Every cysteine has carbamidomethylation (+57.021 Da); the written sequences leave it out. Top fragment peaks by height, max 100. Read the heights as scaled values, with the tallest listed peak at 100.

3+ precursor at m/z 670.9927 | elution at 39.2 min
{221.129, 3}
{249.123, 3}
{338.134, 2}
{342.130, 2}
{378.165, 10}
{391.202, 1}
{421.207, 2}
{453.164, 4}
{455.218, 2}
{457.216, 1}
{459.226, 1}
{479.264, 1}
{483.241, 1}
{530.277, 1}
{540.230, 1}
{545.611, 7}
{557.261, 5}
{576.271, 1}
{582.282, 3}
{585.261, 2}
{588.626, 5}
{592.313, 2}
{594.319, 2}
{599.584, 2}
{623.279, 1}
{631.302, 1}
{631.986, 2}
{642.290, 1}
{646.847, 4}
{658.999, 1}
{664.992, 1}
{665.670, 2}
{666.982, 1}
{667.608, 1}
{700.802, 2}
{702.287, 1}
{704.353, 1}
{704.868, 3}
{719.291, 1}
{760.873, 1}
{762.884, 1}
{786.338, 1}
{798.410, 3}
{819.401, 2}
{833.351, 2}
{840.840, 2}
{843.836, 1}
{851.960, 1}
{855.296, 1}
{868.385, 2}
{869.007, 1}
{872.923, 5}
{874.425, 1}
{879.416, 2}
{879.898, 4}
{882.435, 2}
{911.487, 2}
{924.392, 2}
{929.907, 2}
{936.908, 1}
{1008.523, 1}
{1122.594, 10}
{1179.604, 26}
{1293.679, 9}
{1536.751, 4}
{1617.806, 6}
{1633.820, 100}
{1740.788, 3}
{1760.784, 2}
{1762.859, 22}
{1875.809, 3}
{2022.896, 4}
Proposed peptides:
1. TFEPEDIGPNIQLHMNR (prob. 0.99)
Modifications: none | Elemental formula: C87H135N25O28S | Error: -3.3 ppm | Matched intensity: 65% | Cleavages seen: 10 of 16 | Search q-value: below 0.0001 | Precursor neutral mass: 2009.956 Da
Labelled peaks:
221.13 a2
249.12 b2
342.13 internal PED
378.17 b3
457.22 b4-H2O
540.23 y4-NH3
557.26 y4
646.85 y11 2+
664.99 precursor-H2O 3+
704.35 y12 2+
719.29 b6
798.41 y6
872.92 y15-H2O 2+
911.49 y7
1008.52 y8-NH3
1122.59 y9
1179.60 y10
1536.75 y13
1633.82 y14
1762.86 y15

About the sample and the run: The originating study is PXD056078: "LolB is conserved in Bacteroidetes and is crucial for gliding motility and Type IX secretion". organism=Flavobacterium johnsoniae. The proteins were cleaved with trypsin. Tandem mass spectra were obtained on timsTOF Pro.